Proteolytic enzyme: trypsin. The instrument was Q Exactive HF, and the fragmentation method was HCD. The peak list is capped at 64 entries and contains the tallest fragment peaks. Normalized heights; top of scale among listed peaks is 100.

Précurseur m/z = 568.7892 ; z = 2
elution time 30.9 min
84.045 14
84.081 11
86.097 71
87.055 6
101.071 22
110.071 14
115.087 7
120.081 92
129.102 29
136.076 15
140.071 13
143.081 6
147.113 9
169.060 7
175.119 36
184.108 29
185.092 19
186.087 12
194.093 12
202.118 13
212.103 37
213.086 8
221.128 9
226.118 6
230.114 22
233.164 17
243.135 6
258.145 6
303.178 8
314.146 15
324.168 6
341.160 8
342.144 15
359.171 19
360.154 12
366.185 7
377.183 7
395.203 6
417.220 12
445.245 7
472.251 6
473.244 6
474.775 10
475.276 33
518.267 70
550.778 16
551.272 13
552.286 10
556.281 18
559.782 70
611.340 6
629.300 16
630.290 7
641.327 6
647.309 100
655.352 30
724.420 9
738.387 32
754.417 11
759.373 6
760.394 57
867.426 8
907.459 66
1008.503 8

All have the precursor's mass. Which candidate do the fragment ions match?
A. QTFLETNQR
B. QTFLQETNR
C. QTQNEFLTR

Option: A; peptide: QTFLETNQR. Matched b and y ions per candidate: 10 for A, 7 for B and 4 for C.

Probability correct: 99%
Labelled peaks:
84.045 imm(E-H2O)
86.097 imm(L/I)
87.055 imm(N)
101.071 a1
120.081 imm(F)
175.119 y1
202.118 a2
212.103 b2-H2O
213.086 b2-NH3
230.114 b2
243.135 internal LE
303.178 y2
359.171 b3-H2O
360.154 b3-NH3
377.183 b3
417.220 y3
472.251 b4-H2O
473.244 b4-NH3
518.267 y4
559.782 precursor-H2O^2
629.300 y5-H2O
630.290 y5-NH3
647.309 y5
760.394 y6
907.459 y7
1008.503 y8